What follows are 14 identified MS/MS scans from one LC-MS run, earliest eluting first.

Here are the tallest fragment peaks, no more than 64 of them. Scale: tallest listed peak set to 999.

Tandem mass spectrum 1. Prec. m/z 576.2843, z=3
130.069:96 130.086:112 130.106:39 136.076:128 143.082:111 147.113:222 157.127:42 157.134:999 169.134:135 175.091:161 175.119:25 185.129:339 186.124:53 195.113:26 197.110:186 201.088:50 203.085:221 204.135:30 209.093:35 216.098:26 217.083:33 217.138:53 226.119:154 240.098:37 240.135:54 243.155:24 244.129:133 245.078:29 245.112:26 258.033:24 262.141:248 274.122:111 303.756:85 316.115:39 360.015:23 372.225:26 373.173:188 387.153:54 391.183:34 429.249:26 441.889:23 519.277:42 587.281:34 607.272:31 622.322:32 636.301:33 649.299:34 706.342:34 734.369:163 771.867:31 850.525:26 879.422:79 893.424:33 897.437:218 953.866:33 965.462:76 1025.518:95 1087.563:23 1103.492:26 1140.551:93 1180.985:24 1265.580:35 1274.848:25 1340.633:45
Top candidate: ALMAAEDKYSQKEDK (0.99)
Mods: none
Stretches of unproven order: A1-L2, A5-E6, S10-Q11
Interpreted peaks: 130.09 is y1-NH3, 136.08 is Y immonium, 143.08 is internal AA, 147.11 is y1, 157.13 is a2, 175.09 is internal MA-CO, 185.13 is b2, 201.09 is internal AE, 203.09 is internal MA, 216.10 is internal SQ, 217.08 is internal ED-CO, 244.13 is y2-H2O, 245.08 is internal ED, 245.11 is y2-NH3, 262.14 is y2, 274.12 is internal MAA, 316.12 is internal AED, 373.17 is y3-H2O, 387.15 is internal AAED, 391.18 is y3, 519.28 is y4, 587.28 is b6, 706.34 is y12(2+), 734.37 is y6, 771.87 is y13(2+), 879.42 is y7-H2O, 897.44 is y7, 1025.52 is y8, 1140.55 is y9, 1340.63 is y11

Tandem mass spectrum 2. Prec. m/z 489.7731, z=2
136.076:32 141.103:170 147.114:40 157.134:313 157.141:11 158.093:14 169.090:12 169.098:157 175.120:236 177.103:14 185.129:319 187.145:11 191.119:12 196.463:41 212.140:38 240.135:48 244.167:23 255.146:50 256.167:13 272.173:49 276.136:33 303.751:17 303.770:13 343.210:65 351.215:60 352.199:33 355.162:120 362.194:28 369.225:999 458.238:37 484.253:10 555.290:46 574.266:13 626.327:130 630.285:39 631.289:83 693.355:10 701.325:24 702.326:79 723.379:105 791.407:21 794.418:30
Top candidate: ALAPAADPPR (0.99)
Mods: none
Stretches of unproven order: A1-L2
Interpreted peaks: 141.10 is internal AP-CO, 157.13 is a2, 158.09 is y1-NH3, 169.10 is internal AP, 175.12 is y1, 185.13 is b2, 240.14 is internal APA, 255.15 is y2-NH3, 256.17 is b3, 272.17 is y2, 351.22 is y3-H2O, 352.20 is y3-NH3, 355.16 is internal PAAD, 362.19 is y7(2+), 369.23 is y3, 484.25 is y4, 555.29 is y5, 626.33 is y6, 723.38 is y7, 794.42 is y8

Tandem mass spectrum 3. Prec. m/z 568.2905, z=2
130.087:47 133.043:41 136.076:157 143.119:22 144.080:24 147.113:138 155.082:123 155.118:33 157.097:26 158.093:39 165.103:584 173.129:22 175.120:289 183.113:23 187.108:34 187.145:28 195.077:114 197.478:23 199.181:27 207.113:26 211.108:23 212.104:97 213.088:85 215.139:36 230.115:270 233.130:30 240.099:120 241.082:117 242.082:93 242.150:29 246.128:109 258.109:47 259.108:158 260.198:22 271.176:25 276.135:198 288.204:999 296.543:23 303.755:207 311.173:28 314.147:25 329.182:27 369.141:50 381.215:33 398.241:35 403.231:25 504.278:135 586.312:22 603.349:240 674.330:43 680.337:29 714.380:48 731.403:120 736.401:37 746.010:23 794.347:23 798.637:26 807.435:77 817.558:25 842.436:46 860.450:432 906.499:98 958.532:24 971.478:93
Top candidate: FQEQVTDLR (0.99)
Mods: none
Stretches of unproven order: F1-Q2
Interpreted peaks: 158.09 is y1-NH3, 175.12 is y1, 230.12 is internal QE-CO, 240.10 is internal QE-H2O, 258.11 is internal QE, 259.11 is b2-NH3, 271.18 is y2-NH3, 276.14 is b2, 288.20 is y2, 311.17 is internal QVT-H2O, 329.18 is internal QVT, 403.23 is y3, 504.28 is y4, 603.35 is y5, 714.38 is y6-NH3, 731.40 is y6, 842.44 is y7-H2O, 860.45 is y7, 971.48 is y8-NH3

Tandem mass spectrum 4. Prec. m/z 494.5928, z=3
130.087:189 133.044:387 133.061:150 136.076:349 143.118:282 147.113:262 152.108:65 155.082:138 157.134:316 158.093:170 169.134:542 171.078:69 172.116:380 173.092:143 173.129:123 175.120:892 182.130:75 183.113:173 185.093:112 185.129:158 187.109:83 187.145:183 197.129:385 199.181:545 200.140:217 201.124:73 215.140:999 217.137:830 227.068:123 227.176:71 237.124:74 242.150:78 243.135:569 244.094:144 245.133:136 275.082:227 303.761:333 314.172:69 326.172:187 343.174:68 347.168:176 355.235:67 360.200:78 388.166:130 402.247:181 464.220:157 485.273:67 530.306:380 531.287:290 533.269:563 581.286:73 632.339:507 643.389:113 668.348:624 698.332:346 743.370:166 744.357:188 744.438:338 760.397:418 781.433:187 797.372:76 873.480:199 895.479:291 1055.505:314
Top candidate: LEALC[+57.0215]NIHENIR (0.99)
Mods: carbamidomethylation on C5
Stretches of unproven order: L1-E2, N10-I11
Interpreted peaks: 133.04 is C(cam) immonium, 158.09 is y1-NH3, 175.12 is y1, 215.14 is a2, 243.14 is b2, 314.17 is b3, 388.17 is internal LC[+57.0215]N, 402.25 is y3, 531.29 is y4, 668.35 is y5, 781.43 is y6, 895.48 is y7, 1055.51 is y8
Likely interfering peptide: LETLGIGQR [z=2] - 360.20 is y3, 530.31 is y5, 643.39 is y6, 744.44 is y7, 873.48 is y8

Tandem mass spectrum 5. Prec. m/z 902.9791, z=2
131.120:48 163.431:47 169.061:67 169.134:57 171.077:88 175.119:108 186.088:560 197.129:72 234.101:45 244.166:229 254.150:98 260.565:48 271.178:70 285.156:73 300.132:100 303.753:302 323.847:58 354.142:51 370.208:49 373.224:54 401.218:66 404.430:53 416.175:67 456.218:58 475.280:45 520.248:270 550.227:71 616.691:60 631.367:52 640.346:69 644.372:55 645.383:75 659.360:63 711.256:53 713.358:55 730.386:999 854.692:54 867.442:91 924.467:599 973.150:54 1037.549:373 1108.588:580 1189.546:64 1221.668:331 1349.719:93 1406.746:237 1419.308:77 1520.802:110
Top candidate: ANVNGGAIALGHPLGGSGSR (0.99)
Mods: none
Stretches of unproven order: A1-N2, G6-A7, P13-L14, G15-S19
Interpreted peaks: 169.06 is b2-NH3, 175.12 is y1, 186.09 is b2, 285.16 is b3, 300.13 is internal NGGA, 456.22 is b5, 520.25 is y6, 713.36 is y8-NH3, 730.39 is y8, 867.44 is y9, 924.47 is y10, 1037.55 is y11, 1108.59 is y12, 1221.67 is y13, 1349.72 is y15, 1406.75 is y16, 1520.80 is y17

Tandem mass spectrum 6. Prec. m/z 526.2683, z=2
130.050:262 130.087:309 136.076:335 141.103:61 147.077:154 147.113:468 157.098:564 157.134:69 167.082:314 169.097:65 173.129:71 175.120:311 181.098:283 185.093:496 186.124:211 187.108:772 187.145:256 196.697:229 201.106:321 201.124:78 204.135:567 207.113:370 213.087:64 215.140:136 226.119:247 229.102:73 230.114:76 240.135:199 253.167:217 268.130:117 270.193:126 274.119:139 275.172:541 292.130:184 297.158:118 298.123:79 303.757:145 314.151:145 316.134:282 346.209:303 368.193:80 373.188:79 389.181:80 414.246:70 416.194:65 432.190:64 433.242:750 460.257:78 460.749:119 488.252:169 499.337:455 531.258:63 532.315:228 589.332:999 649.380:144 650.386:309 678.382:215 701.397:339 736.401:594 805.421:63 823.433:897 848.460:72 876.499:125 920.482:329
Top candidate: MPSFGVSAAGK (0.99)
Mods: none
Stretches of unproven order: none
Interpreted peaks: 130.09 is y1-NH3, 147.11 is y1, 157.10 is internal GV, 167.08 is internal PS-H2O, 185.09 is internal PS, 186.12 is y2-H2O, 187.11 is y2-NH3, 201.11 is a2, 204.14 is y2, 229.10 is b2, 230.11 is internal SAA, 274.12 is internal SFG-H2O, 275.17 is y3, 292.13 is internal SFG, 298.12 is b3-H2O, 316.13 is b3, 346.21 is y4, 389.18 is internal PSFG, 433.24 is y5, 460.75 is y10(2+), 488.25 is internal PSFGV, 532.32 is y6, 589.33 is y7, 736.40 is y8, 805.42 is y9-H2O, 823.43 is y9, 920.48 is y10

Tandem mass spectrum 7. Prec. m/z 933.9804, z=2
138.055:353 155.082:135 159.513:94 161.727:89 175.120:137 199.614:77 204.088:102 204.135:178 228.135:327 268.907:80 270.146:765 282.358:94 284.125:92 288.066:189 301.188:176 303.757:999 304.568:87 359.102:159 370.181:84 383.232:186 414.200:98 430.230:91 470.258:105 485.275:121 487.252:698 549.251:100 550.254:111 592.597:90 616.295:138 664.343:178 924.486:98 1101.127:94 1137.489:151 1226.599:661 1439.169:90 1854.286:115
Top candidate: VQGDLKGPEVDIEGPEGK (0.90)
Mods: none
Stretches of unproven order: V1-Q2, G3-K6, G7-E9, V10-I12, P15-E16, G17-K18
Interpreted peaks: 204.14 is y2, 228.14 is b2, 284.13 is internal GPE, 414.20 is internal QGDL, 430.23 is y4, 487.25 is y5, 616.30 is y6, 924.49 is b9, 1226.60 is y12

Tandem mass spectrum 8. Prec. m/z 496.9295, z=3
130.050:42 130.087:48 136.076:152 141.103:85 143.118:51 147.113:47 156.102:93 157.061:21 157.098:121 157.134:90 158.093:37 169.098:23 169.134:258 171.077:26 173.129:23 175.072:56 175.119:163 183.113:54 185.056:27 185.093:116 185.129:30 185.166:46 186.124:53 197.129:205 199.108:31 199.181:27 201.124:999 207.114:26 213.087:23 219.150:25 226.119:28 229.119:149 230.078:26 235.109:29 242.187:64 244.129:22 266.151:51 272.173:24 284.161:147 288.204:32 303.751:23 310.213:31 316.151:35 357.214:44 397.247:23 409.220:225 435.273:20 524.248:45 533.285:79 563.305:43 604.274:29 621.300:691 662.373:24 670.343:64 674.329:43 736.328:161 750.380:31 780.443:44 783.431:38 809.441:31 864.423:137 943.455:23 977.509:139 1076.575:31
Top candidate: ITRPDSGHLYAMK (0.90)
Mods: none
Stretches of unproven order: I1-R3, P4-S6, G7-H8, Y10-M12
Interpreted peaks: 130.09 is y1-NH3, 136.08 is Y immonium, 147.11 is y1, 186.12 is b3(2+), 197.13 is b2-H2O, 670.34 is b6, 864.42 is b8, 977.51 is b9

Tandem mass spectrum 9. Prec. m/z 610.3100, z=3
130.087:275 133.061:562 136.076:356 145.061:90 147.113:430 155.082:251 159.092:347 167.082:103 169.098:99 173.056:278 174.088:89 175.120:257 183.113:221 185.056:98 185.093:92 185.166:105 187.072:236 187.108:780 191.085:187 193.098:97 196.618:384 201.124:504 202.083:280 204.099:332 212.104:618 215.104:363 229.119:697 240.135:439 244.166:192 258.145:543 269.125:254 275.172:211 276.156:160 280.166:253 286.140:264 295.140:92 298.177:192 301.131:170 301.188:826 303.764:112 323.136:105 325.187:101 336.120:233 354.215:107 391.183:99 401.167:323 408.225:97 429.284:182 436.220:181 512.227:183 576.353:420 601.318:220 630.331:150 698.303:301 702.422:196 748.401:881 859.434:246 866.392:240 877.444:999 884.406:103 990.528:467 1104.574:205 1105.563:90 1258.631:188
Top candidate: GDLDVAGPNLEGDFKGPK (0.99)
Mods: none
Stretches of unproven order: G1-D2, V5-G7, G12-D13
Interpreted peaks: 130.09 is y1-NH3, 145.06 is a2, 147.11 is y1, 155.08 is internal GP, 173.06 is b2, 187.07 is internal EG, 187.11 is internal DV-CO, 201.12 is internal DL-CO, 212.10 is internal PN, 215.10 is internal DV, 229.12 is internal DL, 244.17 is y2, 258.15 is a3, 269.13 is internal GPN, 280.17 is y5-NH3(2+), 286.14 is b3, 301.19 is y3, 325.19 is internal PNL, 401.17 is b4, 429.28 is y4, 576.35 is y5, 601.32 is y11(2+), 748.40 is y7, 859.43 is y8-H2O, 877.44 is y8, 990.53 is y9, 1104.57 is y10

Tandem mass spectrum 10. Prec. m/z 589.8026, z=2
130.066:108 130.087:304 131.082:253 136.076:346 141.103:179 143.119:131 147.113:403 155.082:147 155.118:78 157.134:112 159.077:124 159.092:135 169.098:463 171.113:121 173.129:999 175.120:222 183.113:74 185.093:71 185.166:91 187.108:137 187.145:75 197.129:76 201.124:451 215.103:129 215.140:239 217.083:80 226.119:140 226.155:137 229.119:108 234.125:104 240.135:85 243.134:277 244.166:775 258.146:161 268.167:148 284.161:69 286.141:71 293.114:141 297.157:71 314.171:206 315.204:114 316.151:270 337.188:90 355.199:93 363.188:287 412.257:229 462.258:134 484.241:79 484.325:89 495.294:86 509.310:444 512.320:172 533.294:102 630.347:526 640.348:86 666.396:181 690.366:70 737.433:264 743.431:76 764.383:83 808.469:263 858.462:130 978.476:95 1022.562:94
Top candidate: SLDVYELDPK (0.99)
Mods: none
Stretches of unproven order: S1-L2, Y5-D8
Interpreted peaks: 130.09 is y1-NH3, 136.08 is Y immonium, 147.11 is y1, 173.13 is a2, 183.11 is b2-H2O, 201.12 is b2, 226.16 is y2-H2O, 244.17 is y2, 316.15 is b3, 764.38 is y6, 978.48 is y8
Likely interfering peptide: KGVNLPGAAVDLPAVSEK [z=3] - 363.19 is y3, 462.26 is y4, 512.32 is b5, 533.29 is y5, 630.35 is y6, 666.40 is b7, 737.43 is b8, 743.43 is y7, 808.47 is b9, 858.46 is y8, 1022.56 is b11

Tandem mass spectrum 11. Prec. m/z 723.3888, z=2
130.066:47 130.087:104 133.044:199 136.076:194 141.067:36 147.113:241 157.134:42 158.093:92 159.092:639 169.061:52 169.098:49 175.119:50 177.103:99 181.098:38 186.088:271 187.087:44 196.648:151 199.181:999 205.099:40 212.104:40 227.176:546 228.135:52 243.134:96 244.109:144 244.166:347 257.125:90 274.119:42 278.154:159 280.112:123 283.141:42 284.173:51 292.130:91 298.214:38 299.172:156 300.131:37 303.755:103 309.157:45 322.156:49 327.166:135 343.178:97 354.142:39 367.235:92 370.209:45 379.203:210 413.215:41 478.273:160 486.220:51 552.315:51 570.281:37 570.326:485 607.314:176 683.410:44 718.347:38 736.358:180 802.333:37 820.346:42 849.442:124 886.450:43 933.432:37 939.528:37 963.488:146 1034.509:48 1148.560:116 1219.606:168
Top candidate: LLANANLEEVTMK (0.99)
Mods: none
Stretches of unproven order: N4-A5
Interpreted peaks: 130.09 is y1-NH3, 147.11 is y1, 158.09 is internal AN-CO, 186.09 is internal AN, 199.18 is a2, 227.18 is b2, 228.14 is internal NL, 243.13 is internal LE, 257.13 is internal ANA, 278.15 is y2, 298.21 is b3, 299.17 is internal LAN, 300.13 is internal NAN, 370.21 is internal LANA, 379.20 is y3, 413.22 is internal NANL, 478.27 is y4, 486.22 is internal NLEE, 607.31 is y5, 718.35 is y6-H2O, 736.36 is y6, 849.44 is y7, 963.49 is y8, 1148.56 is y10, 1219.61 is y11

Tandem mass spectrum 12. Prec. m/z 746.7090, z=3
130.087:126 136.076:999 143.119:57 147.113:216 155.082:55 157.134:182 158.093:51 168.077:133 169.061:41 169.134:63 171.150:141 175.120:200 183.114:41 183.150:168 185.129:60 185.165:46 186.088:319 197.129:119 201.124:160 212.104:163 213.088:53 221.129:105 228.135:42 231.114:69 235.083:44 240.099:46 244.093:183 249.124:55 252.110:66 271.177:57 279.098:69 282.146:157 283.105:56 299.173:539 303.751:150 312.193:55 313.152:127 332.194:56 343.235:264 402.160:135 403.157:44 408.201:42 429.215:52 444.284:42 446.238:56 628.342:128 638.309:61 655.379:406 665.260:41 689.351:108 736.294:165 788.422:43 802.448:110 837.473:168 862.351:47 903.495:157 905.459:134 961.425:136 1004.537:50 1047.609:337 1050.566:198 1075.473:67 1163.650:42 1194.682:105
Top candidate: ALQDFEEGNAIFTFPNTPVK (0.90)
Mods: none
Stretches of unproven order: A1-L2, Q3-A10, P15-N16, P18-V19
Interpreted peaks: 130.09 is y1-NH3, 147.11 is y1, 157.13 is a2, 185.13 is b2, 313.15 is internal PNT, 343.24 is y3, 444.28 is y4, 655.38 is y6, 802.45 is y7, 903.50 is y8, 1050.57 is y9, 1075.47 is b10, 1163.65 is y10
Likely interfering peptide: QGIFPITYVDVIK [z=2] - 186.09 is b2, 299.17 is b3, 446.24 is b4, 837.47 is y7, 1047.61 is y9, 1194.68 is y10

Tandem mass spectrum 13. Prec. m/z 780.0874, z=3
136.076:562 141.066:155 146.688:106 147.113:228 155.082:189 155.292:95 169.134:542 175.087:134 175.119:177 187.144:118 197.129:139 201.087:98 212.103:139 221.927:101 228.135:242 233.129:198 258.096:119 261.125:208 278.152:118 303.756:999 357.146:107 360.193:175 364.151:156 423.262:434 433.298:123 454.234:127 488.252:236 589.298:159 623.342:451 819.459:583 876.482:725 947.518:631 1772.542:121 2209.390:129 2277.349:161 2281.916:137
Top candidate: GTAPYVQVFDSLLAGPVAEYLK (0.90)
Mods: none
Stretches of unproven order: G1-V6, Q7-L13, P16-V17, A18-E19, Y20-L21
Interpreted peaks: 136.08 is Y immonium, 141.07 is b2-H2O, 147.11 is y1, 155.08 is internal GP, 169.13 is internal PV-CO, 197.13 is internal PV, 201.09 is internal AE, 212.10 is b3-H2O, 228.14 is internal VQ, 233.13 is internal PY-CO, 261.13 is internal PY, 360.19 is internal PYV, 364.15 is internal AEY, 423.26 is y3, 488.25 is internal PYVQ, 589.30 is b6, 623.34 is y5, 819.46 is y7, 876.48 is y8, 947.52 is y9

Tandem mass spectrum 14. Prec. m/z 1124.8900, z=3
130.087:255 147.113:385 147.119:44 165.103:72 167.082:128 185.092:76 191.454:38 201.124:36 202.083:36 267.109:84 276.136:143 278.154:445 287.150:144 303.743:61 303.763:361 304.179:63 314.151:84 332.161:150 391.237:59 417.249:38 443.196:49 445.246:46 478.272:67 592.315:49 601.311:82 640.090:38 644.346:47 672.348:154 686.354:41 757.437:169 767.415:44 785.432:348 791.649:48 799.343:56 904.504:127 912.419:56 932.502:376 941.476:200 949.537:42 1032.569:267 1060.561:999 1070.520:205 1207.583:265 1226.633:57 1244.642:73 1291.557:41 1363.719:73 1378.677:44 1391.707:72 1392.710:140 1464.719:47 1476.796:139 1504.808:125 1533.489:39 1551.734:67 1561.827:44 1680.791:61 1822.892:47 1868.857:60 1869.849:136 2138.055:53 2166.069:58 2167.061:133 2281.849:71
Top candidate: FRAPEALFQPSFLGMESSGIHETTFNSIMK (0.99)
Mods: none
Stretches of unproven order: F1-R2, A3-E5, P10-S11, S18-I20, T23-F25
Interpreted peaks: 130.09 is y1-NH3, 147.11 is y1, 167.08 is internal PS-H2O, 185.09 is internal PS, 201.12 is internal SI, 202.08 is internal NS, 267.11 is internal HE, 276.14 is internal FQ, 278.15 is y2, 287.15 is b2-NH3, 304.18 is b2, 314.15 is internal PSF-H2O, 332.16 is internal PSF, 391.24 is y3, 445.25 is internal PSFL, 478.27 is y4, 592.32 is y5, 601.31 is b5, 672.35 is b6, 686.35 is internal PEALFQ, 757.44 is a7, 767.42 is b7-H2O, 785.43 is b7, 904.50 is a8, 932.50 is b8, 941.48 is y8, 1032.57 is a9, 1060.56 is b9, 1070.52 is y9, 1207.58 is y10, 1226.63 is b11-H2O, 1244.64 is b11, 1363.72 is a12, 1391.71 is b12, 1464.72 is y13, 1476.80 is a13, 1504.81 is b13, 1551.73 is y14, 1561.83 is b14, 1680.79 is y15, 1868.86 is y17, 2166.07 is b20, 2167.06 is b20 13C

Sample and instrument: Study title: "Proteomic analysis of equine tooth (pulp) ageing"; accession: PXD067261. The sample under study is from Equus caballus. Sample conditions: material: dental pulp of cheek tooth; extract: guanidine hydrochloride extract. The sample was digested using trypsin. Run on Q Exactive HF.